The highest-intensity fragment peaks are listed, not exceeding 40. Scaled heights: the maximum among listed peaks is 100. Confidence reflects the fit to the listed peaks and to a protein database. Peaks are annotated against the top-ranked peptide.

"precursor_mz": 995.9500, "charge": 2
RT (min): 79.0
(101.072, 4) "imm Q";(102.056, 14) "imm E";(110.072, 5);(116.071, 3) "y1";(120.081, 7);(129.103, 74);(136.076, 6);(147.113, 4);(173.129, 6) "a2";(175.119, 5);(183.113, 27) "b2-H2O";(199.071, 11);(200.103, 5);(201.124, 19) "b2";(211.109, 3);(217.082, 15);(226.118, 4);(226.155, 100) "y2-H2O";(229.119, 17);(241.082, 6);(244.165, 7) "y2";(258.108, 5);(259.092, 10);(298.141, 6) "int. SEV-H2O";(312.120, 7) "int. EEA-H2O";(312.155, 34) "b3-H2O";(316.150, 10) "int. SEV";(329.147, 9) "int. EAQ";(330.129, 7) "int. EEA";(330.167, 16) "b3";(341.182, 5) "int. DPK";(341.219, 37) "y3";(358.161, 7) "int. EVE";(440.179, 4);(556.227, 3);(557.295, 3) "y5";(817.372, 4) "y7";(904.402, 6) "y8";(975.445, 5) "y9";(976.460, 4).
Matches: {"LSEVEEAQEASMETDPKP at M+1": "very likely, 85%"}
PTMs: none; Chemical formula: C82H132N20O35S; Theoretical neutral mass: 1988.8885 Da; Bonds covered: 9 of 17; Organism: Homo sapiens; Stretches of unproven order: L1-S2, V4-E9, M12-E13, T14-D15

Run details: The sample comes from Homo sapiens. Experimental condition: material: peripheral blood mononuclear cells; treatment: inflammatory stimulation; extract: nuclear proteins; method: Q Exactive LC-MS/MS. Precursor fragmentation: HCD.